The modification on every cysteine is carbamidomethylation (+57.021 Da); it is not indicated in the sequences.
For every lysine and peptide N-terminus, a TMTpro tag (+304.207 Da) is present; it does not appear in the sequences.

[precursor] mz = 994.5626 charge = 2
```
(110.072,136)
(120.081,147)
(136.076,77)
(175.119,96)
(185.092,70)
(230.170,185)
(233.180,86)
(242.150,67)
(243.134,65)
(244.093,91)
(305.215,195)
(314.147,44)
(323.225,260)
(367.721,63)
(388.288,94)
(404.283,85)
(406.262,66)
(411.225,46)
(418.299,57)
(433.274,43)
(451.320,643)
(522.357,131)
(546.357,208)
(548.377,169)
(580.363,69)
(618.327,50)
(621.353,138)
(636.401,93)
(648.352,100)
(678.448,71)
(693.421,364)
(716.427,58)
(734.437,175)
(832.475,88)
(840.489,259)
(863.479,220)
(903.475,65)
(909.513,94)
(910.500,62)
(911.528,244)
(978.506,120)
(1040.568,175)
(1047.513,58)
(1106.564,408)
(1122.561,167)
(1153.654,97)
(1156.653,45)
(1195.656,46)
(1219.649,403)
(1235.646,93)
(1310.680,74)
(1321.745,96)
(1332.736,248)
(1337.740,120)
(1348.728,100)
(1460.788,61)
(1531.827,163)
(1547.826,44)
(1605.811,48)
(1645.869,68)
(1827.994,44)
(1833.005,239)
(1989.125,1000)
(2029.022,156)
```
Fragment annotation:
451.32 y(1) +K
678.45 y(3) +QV
1156.65 y(7)
404.28 b(1) +V
648.35 b(3) +ED
832.48 b(5) +AL
1195.66 b(8) +SYL
1310.68 b(9) +D
136.08 Y immonium
305.22 cleaved tag
Possible sequences:
1) VEDALSYLDQVK (prob. 90%)
Chemical formula: C77[13C]14H148N16[15N]4O28
Calculated monoisotopic mass: 1987.1123 Da
Cleavages seen: 6 of 11
Observed mass: 1987.111 Da

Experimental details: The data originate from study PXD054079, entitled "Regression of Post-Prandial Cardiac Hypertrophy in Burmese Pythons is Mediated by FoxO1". The analysed material came from Python bivittatus. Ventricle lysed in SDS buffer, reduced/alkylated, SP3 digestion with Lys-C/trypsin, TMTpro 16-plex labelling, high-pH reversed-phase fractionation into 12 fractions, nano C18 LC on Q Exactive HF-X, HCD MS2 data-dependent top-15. The sample: material: heart ventricle tissue; mixed: pooled feeding timepoints (TMT multiplex). The proteins had been digested by trypsin. Recorded on Q Exactive HF-X. Charge deconvolution was applied to those fragments whose charge was readable.